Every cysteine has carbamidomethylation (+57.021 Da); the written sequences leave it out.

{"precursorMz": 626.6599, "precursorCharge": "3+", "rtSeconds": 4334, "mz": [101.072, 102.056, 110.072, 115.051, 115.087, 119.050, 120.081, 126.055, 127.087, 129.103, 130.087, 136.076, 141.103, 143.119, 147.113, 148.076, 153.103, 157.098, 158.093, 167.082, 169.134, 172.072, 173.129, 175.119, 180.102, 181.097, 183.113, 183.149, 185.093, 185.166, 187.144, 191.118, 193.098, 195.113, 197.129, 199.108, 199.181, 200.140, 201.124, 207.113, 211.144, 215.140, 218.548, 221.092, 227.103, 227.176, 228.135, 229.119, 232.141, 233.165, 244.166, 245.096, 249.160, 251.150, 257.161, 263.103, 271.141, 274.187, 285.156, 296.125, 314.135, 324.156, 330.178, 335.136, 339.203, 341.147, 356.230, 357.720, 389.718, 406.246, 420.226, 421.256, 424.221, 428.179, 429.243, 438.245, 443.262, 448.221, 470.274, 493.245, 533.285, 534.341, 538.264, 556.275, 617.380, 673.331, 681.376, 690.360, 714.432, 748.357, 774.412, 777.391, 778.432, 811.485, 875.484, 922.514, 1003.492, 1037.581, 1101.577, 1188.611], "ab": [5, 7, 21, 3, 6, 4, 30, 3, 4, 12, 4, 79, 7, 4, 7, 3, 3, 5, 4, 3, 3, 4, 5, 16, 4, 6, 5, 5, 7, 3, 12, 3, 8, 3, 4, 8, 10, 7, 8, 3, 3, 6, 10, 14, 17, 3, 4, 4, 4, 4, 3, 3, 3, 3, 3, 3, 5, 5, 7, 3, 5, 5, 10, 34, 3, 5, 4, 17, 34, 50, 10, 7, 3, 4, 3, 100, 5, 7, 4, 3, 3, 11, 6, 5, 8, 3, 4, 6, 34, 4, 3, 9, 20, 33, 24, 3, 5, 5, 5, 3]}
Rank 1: YGNLK(gg)SPEPPM(ox)LFVR
Match probability: 99%
Mods: a diglycine remnant of ubiquitin on K5 and oxidation on M11 | Formula: C85H132N22O24S | Explained intensity: 74% | Bonds covered: 12 of 14 | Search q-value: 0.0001
Identified fragments: {"y1": 175.119, "y2": 274.187, "y3": 421.256, "y4": 534.341, "y5": 681.376, "y6": 778.432, "y6^2": 389.718, "y7": 875.484, "y7^2": 438.245, "y9": 1101.577, "y10": 1188.611, "b2": 221.092, "b3": 335.136, "b4": 448.221, "b5": 690.360, "b6": 777.391, "b8": 1003.492, "y1-NH3": 158.093, "y2-NH3": 257.161, "y5-CH4SO": 617.380, "y6-CH4SO": 714.432, "y6-CH4SO^2": 357.720, "y7-CH4SO": 811.485, "y7-CH4SO^2": 406.246, "y9-CH4SO": 1037.581, "b5-NH3": 673.331, "b8-H2O^2": 493.245, "a2": 193.098, "a4": 420.226, "internal SP-CO": 157.098, "internal SP-H2O": 167.082, "internal GN": 172.072, "internal SP": 185.093, "internal PP": 195.113, "internal PE-CO": 199.108, "internal NL-CO": 200.140, "internal PE": 227.103, "internal NL": 228.135, "internal PM(ox)": 245.096, "internal GNL": 285.156, "internal SPE-H2O": 296.125, "internal SPE": 314.135, "internal PEP": 324.156, "internal K(gg)S": 330.178, "internal LK(gg)": 356.230, "internal LK(gg)S": 443.262, "internal NLK(gg)": 470.274, "internal K(gg)SPE": 556.275, "E immonium": 102.056, "F immonium": 120.081, "Y immonium": 136.076}

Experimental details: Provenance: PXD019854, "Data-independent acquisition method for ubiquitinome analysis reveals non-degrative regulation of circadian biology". Sample from Homo sapiens. Recorded for this sample: strain: U2OS; material: cells; treatment: MG132 (proteasome inhibitor); dose: 10 µM; time: 4 h; medium: DMEM with 10% fetal bovine serum; extract: diGly (K-ε-GG) antibody enrichment; fraction: pool P1. The proteins underwent trypsin digestion. Setup: Q Exactive, HCD.